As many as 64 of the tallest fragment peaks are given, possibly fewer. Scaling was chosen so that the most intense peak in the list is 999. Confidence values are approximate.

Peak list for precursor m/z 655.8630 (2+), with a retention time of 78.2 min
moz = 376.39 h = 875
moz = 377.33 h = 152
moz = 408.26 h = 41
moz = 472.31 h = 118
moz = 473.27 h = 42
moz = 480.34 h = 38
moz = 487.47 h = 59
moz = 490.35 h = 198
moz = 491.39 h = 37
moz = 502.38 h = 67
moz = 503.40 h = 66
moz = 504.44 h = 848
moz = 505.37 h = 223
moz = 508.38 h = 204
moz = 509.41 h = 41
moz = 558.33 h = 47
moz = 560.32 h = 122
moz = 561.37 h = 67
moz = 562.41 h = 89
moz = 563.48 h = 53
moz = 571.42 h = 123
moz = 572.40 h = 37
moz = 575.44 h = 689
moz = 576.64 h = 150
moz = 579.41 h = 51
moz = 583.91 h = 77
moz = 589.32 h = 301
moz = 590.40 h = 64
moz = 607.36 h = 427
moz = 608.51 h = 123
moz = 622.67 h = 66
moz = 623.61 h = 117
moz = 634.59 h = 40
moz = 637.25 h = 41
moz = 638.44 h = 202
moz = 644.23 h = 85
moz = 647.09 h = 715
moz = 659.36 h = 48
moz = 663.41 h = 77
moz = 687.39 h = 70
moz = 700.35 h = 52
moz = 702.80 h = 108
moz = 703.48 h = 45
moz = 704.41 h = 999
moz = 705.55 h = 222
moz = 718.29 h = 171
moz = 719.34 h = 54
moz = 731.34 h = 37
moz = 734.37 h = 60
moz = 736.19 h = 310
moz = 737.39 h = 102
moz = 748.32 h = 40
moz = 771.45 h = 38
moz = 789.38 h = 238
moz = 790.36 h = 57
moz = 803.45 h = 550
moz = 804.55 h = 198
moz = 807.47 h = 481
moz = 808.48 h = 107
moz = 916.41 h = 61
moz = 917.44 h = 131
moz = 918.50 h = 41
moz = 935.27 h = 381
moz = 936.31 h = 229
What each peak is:
y1: 376.39
y2: 504.44
y3: 575.44
y4: 704.41
y5: 803.45
b5: 508.38
b6: 607.36
b7: 736.19
b8: 807.47
b9: 935.27
y3-NH3: 558.33
y4-NH3: 687.39
b5-H2O: 490.35
b6-H2O: 589.32
b7-H2O: 718.29
b8-H2O: 789.38
b9-H2O: 917.44
parent-H2O^2: 647.09
b5-H2O M+1: 491.39
y2 M+1: 505.37
b5 M+1: 509.41
y3 M+1: 576.64
b6-H2O M+1: 590.40
b6 M+1: 608.51
y4 M+1: 705.55
b7-H2O M+1: 719.34
b7 M+1: 737.39
b8-H2O M+1: 790.36
y5 M+1: 804.55
b8 M+1: 808.48
b9 M+1: 936.31
What it could be: {"GSYSLVEAQK[TMT6plex]": 0.99}
PTMs: a TMT 6/10/11-plex tag on K10 | Chemical formula: C55[13C]4H96N13[15N]O19 | Calculated mass: 1309.7081 Da | Mass error: +2.6 ppm | Explained intensity: 80% | Backbone bonds with an ion: 5 of 9 | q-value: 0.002 | Protein: Vascular cell adhesion protein 1 (Vcam1, P29533) | Measured neutral mass: 1309.711 Da | Residues whose order the peaks leave open: G1-L5

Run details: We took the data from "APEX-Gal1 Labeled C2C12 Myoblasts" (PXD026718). Source organism: Mus musculus. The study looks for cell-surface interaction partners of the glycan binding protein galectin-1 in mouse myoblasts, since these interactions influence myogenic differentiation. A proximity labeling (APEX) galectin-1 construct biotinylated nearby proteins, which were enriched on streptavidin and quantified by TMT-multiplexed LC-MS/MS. Experimental condition: strain: C2C12; material: myoblast cells; treatment: APEX-galectin-1 proximity labeling; extract: streptavidin enrichment of biotinylated proteins. The proteins had been digested by trypsin. Fragmentation was carried out by CID, with Orbitrap Fusion as the instrument. MS2 resolution: low (0.5 m/z tolerance).